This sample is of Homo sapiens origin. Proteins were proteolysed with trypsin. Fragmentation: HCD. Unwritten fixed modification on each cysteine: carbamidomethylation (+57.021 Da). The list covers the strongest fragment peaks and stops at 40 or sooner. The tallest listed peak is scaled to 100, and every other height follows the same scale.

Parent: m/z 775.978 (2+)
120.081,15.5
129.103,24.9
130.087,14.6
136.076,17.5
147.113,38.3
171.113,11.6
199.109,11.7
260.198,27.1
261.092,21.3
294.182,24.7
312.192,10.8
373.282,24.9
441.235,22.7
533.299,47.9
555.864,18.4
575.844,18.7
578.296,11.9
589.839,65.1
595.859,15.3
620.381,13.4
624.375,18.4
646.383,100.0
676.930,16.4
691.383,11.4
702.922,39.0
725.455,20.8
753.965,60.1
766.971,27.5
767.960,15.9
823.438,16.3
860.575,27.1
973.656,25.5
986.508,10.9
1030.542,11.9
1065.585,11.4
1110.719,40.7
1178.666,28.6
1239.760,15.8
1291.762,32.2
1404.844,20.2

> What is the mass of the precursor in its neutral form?
Multiplying (m/z − 1.00728) by 2 gives a neutral mass of 1549.941 Da.

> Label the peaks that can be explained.
147.113 y1
260.198 y2
373.282 y3
860.575 y7
973.656 y8
1110.719 y9
555.864 y9++
1239.760 y10
620.381 y10++
676.930 y11++
725.455 y12++
199.109 b2
312.192 b3
441.235 b4
578.296 b5
691.383 b6
1065.585 b9
533.299 b9++
1178.666 b10
589.839 b10++
1291.762 b11
646.383 b11++
1404.844 b12
702.922 b12++
129.103 y1-H2O
130.087 y1-NH3
294.182 b3-H2O
171.113 a2
766.971 parent-H2O++
120.081 immonium F

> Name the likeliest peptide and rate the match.
TPLEHIFRAILIK (confident)

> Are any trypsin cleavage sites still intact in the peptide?
Number missed: 1, directly after R8.

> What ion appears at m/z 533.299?
The peak at m/z 533.299 comes from b9++, that is, the first 9 residues (TPLEHIFRA), charge 2+.

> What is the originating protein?
Raftlin (RFTN1, Q14699), residues 95 to 107.